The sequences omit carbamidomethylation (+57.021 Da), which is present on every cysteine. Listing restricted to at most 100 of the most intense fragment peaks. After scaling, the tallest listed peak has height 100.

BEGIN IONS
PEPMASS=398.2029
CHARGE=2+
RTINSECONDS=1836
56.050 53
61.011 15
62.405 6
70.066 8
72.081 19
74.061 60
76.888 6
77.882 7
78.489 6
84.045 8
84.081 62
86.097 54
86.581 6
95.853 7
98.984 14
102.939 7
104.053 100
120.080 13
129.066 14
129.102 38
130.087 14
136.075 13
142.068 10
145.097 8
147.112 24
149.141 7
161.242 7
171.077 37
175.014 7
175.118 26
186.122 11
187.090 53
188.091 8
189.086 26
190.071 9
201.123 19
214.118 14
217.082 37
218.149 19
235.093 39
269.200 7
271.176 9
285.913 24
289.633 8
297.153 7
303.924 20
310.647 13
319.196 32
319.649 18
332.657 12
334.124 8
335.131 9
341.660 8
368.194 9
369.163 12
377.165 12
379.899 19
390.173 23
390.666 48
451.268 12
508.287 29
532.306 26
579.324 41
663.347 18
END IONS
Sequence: TDAGYIR [0.98]
Mods: none
Chemical formula: C34H54N10O12
Precursor mass error: -1.3 ppm
Bonds covered: 4 of 6
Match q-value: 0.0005
From protein: DinB-like domain-containing protein (BATR1942_00360, A0ABN3Z8P8)
Protein positions: 114-120
Species: Bacillus atrophaeus
Neutral mass: 794.391 Da
Order taken from the database: T1-D2, Y5-I6
Annotated peaks: 74.061: a1; 86.097: immonium L/I; 579.324: y5; 217.082: b2; 508.287: y4; 189.086: a2; 175.118: y1; 136.075: immonium Y; 451.268: y3; 271.176: y2-NH3

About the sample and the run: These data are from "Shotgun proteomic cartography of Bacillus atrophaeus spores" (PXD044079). Material from Bacillus atrophaeus ATCC 9372 was analysed. Conditions of this sample: strain: ATCC 9372; material: spores; extract: SDS-PAGE single band, trypsin digest. Enzyme: trypsin. Acquisition instrument: Q Exactive HF.